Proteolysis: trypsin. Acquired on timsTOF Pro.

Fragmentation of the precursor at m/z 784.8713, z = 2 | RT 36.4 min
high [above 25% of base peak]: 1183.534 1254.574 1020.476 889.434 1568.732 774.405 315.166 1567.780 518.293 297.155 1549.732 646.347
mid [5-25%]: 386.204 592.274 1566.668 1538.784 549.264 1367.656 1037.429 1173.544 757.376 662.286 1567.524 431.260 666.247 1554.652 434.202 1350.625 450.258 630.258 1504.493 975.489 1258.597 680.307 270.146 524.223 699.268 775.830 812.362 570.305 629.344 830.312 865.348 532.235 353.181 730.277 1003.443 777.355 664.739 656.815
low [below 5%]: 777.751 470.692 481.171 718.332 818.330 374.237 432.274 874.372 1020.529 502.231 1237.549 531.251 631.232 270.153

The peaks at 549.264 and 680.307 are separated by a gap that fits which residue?
It works out to 131.043, which fits methionine (M) (residue mass 131.040).

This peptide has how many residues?
Residues: 14.

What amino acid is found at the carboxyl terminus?
Lysine, written K.

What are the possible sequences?
NSIAYMDQQSGNLK
Match probability: 0.99

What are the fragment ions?
297.16 (b3-H2O), 315.17 (b3), 374.24 (y3), 386.20 (b4), 431.26 (y4), 481.17 (internal-AYMD), 502.23 (y9-NH3^2+), 518.29 (y5), 531.25 (b5-H2O), 532.24 (b5-NH3), 549.26 (b5), 592.27 (y10^2+), 646.35 (y6), 662.29 (b6-H2O), 680.31 (b6), 757.38 (y7-NH3), 774.41 (y7), 889.43 (y8), 1003.44 (y9-NH3), 1020.48 (y9), 1183.53 (y10), 1237.55 (y11-NH3), 1254.57 (y11), 1350.63 (y12-NH3), 1367.66 (y12), 1568.73 (parent)

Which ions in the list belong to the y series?
y3, y4, y5, y6, y7, y8, y9, y10, y11 and y12.

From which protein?
Collagen 1a1 (col1a1, A0A8C7R226, Oncorhynchus mykiss), residues 1357 to 1370 (other genes whose proteins hold it: 11).